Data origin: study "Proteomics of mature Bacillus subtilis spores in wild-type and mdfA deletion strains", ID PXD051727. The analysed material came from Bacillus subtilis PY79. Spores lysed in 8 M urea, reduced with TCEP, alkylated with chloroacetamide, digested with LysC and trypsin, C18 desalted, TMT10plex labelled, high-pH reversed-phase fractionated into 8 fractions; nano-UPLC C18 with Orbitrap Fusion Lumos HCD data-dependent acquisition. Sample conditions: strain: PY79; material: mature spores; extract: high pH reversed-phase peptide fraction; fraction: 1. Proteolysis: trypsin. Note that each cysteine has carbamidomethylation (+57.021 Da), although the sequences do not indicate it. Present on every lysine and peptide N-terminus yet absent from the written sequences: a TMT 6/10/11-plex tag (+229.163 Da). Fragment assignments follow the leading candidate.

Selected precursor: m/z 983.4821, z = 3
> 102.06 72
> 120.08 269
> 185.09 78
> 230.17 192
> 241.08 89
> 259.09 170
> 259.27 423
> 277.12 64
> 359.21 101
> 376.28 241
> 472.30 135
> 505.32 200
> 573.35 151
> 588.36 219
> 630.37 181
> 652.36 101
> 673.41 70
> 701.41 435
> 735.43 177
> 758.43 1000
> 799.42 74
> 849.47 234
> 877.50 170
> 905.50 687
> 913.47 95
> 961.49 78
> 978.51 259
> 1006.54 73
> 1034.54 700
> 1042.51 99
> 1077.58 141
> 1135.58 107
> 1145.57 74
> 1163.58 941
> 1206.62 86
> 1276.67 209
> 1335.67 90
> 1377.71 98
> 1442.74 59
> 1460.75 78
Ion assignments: 102.06: E immonium, 120.08: F immonium, 230.17: whole tag, 241.08: int EE-H2O, 259.09: int EE, 277.12: int FE, 359.21: b1, 376.28: y1, 472.30: b2, 505.32: y2, 573.35: b3, 588.36: y3-CH4SO, 630.37: b4, 652.36: y3, 673.41: a5, 701.41: b5, 735.43: y4-CH4SO, 758.43: b6, 799.42: y4, 849.47: y5-CH4SO, 877.50: a7, 905.50: b7, 913.47: y5, 978.51: y6-CH4SO, 1006.54: a8, 1034.54: b8, 1042.51: y6, 1077.58: y7-CH4SO, 1135.58: a9, 1145.57: b9-H2O, 1163.58: b9, 1206.62: y8-CH4SO, 1276.67: b10, 1335.67: y9-CH4SO, 1377.71: b11, 1460.75: b12-H2O
Proposed sequence: ELTGAGFEELTTAEEVENFM[Oxidation]EK - 99%
PTMs: oxidation on M20
Formula: C123[13C]8H204N26[15N]2O46S
Calculated mass: 2947.4414 Da
Precursor error: -5.7 ppm
Matched intensity: 93%
Bond coverage: 17 of 21
Taxon: Bacillus subtilis
Measured neutral mass: 2947.424 Da
Order not fixed by the main ion series: T12-V16